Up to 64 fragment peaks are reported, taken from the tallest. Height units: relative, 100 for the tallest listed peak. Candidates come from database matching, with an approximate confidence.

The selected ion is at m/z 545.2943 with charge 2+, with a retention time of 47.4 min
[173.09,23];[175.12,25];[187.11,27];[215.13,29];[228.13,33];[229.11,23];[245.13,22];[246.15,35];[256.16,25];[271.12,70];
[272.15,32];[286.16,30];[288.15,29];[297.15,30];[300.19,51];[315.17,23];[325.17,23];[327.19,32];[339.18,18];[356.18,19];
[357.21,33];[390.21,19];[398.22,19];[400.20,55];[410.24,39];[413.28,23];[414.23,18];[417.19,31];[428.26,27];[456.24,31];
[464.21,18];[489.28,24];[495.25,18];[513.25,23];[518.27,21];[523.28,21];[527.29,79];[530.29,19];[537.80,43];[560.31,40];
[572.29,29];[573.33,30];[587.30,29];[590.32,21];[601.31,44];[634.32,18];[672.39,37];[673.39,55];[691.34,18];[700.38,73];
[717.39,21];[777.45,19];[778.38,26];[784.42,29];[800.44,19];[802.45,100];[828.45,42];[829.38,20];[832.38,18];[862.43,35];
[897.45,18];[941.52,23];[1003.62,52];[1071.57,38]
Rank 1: MRELAVQSR (prob. 75%) / MREIAVQSR (prob. 25%)
The sequence fits with Ile and with Leu.
Assignments (best match):
175.12: y1
245.13: y2-17
271.12: b2-17
272.15: y5-17^2+
288.15: b2
390.21: y3
417.19: b3
489.28: y4
513.25: b4-17
560.31: y5
601.31: b5
673.39: y6
700.38: b6
784.42: y7-18
800.44: a7
802.45: y7
828.45: b7
897.45: b8-18
941.52: y8-17

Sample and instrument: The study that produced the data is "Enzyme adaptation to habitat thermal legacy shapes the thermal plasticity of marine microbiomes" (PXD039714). Sample details: organism: marine sediment microbial community; material: marine sediment proteome. enzyme=trypsin. Instrument: TripleTOF 5600.